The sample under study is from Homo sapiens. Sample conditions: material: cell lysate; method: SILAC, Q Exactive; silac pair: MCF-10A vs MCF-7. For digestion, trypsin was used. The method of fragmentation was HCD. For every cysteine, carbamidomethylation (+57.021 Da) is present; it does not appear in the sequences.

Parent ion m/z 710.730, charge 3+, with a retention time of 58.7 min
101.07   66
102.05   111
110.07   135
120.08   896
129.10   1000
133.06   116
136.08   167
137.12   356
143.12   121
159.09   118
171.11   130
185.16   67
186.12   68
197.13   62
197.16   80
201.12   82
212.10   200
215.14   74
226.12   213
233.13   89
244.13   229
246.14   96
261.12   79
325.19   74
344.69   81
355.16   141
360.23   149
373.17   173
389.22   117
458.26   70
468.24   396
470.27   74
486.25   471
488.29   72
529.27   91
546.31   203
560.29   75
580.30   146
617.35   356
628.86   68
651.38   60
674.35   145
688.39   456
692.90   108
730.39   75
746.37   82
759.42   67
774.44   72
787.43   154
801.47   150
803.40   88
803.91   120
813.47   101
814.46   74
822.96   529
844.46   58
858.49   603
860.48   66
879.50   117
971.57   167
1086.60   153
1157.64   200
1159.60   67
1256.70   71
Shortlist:
1. [Acetyl]-SDKLPYKVADIGLAAWGRK - 99%
Chemical formula: C98H156N26O27
Bonds covered: 14 of 18
Marked peaks: 102.05 a1 | 129.10 y1-H2O | 136.08 Y immonium | 143.12 int. VA-CO | 159.09 W immonium | 171.11 int. VA | 233.13 int. PY-CO | 244.13 int. DK | 261.12 int. PY | 344.69 y6++ | 355.16 b3-H2O | 360.23 y3 | 373.17 b3 | 389.22 int. PYK | 458.26 a4 | 468.24 b4-H2O | 486.25 b4 | 488.29 int. PYKV | 546.31 y4 | 580.30 b10++ | 617.35 y5 | 628.86 y12++ | 674.35 int. PYKVAD | 688.39 y6 | 692.90 y13++ | 746.37 b6 | 774.44 y14++ | 801.47 y7 | 814.46 y15-NH3++ | 822.96 y15++ | 858.49 y8 | 879.50 y16++ | 971.57 y9 | 1086.60 y10 | 1157.64 y11 | 1159.60 b10 | 1256.70 y12